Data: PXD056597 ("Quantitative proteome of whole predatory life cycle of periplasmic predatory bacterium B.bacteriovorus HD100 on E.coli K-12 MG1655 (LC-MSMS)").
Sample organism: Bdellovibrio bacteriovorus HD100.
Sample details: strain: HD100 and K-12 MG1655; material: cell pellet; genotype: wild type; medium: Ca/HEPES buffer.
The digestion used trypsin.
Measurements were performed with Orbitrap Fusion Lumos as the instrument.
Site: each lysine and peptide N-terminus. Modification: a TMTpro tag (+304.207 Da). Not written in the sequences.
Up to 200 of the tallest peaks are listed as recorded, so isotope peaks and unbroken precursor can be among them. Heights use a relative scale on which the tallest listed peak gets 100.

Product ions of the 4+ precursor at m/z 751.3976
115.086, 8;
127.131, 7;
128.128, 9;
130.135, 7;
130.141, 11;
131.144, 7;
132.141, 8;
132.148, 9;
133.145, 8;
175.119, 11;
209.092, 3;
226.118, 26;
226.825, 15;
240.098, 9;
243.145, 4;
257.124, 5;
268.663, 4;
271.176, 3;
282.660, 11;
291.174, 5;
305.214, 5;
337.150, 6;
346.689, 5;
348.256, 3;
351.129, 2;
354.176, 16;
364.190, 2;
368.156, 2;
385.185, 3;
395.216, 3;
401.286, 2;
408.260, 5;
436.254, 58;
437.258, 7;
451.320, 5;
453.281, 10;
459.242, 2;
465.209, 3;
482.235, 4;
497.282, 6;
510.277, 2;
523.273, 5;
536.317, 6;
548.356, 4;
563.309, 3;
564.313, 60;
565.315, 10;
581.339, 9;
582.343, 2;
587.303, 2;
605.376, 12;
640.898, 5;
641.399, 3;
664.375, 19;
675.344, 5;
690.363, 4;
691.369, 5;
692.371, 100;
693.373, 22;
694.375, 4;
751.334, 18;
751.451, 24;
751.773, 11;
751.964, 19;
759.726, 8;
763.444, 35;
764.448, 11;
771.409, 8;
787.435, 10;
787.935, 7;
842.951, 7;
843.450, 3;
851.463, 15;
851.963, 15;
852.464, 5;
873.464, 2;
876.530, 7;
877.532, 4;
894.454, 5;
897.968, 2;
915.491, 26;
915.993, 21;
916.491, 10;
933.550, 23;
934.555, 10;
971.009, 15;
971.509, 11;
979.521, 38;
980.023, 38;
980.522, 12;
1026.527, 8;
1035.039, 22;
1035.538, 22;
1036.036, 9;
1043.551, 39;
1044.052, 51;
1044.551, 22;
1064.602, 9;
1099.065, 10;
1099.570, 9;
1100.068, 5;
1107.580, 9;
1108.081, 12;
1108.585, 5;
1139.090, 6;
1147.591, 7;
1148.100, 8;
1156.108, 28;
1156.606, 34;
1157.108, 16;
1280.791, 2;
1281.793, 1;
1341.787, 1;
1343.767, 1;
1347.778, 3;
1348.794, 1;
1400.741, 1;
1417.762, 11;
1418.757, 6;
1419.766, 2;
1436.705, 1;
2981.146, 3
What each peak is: 175.119 y1, 401.286 y3, 548.356 y4, 605.376 y5, 763.444 y7, 876.530 y8, 933.550 y9, 1417.762 y13, 787.435 y14(2+), 851.463 y15(2+), 915.491 y16(2+), 979.521 y17(2+), 1043.551 y18(2+), 1107.580 y19(2+), 1156.108 y20(2+), 436.254 b1, 564.313 b2, 692.371 b3, 271.176 y2-NH3, 1400.741 y13-NH3, 842.951 y15-NH3(2+), 971.009 y17-NH3(2+), 1035.039 y18-NH3(2+), 1099.065 y19-NH3(2+), 1147.591 y20-NH3(2+), 675.344 b3-NH3, 771.409 b4-H2O, 408.260 a1, 536.317 a2, 664.375 a3, 226.118 int QP, 257.124 int QQ, 354.176 int QQP, 385.185 int QQQ, 482.235 int QQPQ, 510.277 int QQRP, 305.214 whole tag, 127.131 reporter, 128.128 reporter, 130.135 reporter, 130.141 reporter, 131.144 reporter, 132.141 reporter, 132.148 reporter, 133.145 reporter, 437.258 b1 13C, 565.315 b2 13C, 693.373 b3 13C, 694.375 b3 13C2, 764.448 y7 13C, 787.935 y14(2+) 13C, 843.450 y15-NH3(2+) 13C, 851.963 y15(2+) 13C, 852.464 y15(2+) 13C2, 877.532 y8 13C, 915.993 y16(2+) 13C, 916.491 y16(2+) 13C2, 934.555 y9 13C, 971.509 y17-NH3(2+) 13C, 980.023 y17(2+) 13C, 980.522 y17(2+) 13C2, 1035.538 y18-NH3(2+) 13C, 1036.036 y18-NH3(2+) 13C2, 1044.052 y18(2+) 13C, 1044.551 y18(2+) 13C2, 1099.570 y19-NH3(2+) 13C, 1100.068 y19-NH3(2+) 13C2, 1108.081 y19(2+) 13C, 1108.585 y19(2+) 13C2, 1148.100 y20-NH3(2+) 13C, 1156.606 y20(2+) 13C, 1157.108 y20(2+) 13C2, 1418.757 y13 13C, 1419.766 y13 13C2
Candidate: MQQPQQQQQRPQQMGLGTGFIIR
Estimated confidence: confident
Mods: only the fixed ones
Chemical formula: C122[13C]7H213N39[15N]2O37S2
Precursor error: -1.7 ppm
Share of listed intensity explained: 80%
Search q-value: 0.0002
Protein: Probable periplasmic serine endoprotease DegP-like (algY, Q6MJH7)